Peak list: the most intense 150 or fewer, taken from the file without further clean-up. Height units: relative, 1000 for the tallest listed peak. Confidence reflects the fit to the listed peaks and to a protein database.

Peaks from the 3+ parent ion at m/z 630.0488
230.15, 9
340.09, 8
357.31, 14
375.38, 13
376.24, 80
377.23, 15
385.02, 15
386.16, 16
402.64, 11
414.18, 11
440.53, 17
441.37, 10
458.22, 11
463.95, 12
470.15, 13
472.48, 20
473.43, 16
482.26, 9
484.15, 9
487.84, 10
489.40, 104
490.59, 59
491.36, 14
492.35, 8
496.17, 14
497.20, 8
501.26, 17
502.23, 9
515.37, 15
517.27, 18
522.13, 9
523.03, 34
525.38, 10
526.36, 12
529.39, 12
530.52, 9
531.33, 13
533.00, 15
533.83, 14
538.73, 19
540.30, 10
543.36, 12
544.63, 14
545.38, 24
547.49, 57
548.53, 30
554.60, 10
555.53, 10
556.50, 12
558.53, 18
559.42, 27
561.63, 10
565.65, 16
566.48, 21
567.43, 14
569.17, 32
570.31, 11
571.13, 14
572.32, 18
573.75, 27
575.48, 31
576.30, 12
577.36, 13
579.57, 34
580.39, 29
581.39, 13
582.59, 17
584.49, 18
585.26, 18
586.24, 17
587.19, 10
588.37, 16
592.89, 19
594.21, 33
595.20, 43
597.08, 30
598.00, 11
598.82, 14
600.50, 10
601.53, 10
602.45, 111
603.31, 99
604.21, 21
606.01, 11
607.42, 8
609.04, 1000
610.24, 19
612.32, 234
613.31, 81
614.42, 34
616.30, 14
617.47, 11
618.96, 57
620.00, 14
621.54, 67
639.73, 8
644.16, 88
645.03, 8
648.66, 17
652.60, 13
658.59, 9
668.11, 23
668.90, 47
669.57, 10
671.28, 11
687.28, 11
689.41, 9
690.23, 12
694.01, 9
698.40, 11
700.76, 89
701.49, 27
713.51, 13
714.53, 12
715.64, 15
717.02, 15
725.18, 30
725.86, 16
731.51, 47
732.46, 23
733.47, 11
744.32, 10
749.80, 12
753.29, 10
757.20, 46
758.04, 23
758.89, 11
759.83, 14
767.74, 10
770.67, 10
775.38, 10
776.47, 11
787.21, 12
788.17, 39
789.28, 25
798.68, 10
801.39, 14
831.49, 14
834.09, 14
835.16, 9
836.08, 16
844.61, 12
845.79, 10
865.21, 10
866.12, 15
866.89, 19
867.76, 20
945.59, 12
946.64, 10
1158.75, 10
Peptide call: [+229.1629]-RM[+15.9949]PALETLEILK[+229.1629] - 99%
Formula: C79[13C]8H152N18[15N]2O23S | Monoisotopic mass: 1887.1269 Da | Matched intensity: 23% | Species: Mus musculus | Order not fixed by the main ion series: R1-A4, L5-T7
Annotated peaks:
376.24,y1
377.23,y1 isotope
489.40,y2
523.03,b7++
579.57,b8++
602.45,y3
612.32,b3-H2O
613.31,b3-H2O isotope
644.16,b9++
700.76,b10++
701.49,b4
731.51,y4
732.46,y4 isotope
757.20,b11++

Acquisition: The sample is from Mus musculus. Proteins were subjected to digestion with trypsin. Mass spectrometer: Orbitrap Fusion Lumos. Fragmentation method: CID. Fragment tolerance: 0.5 m/z.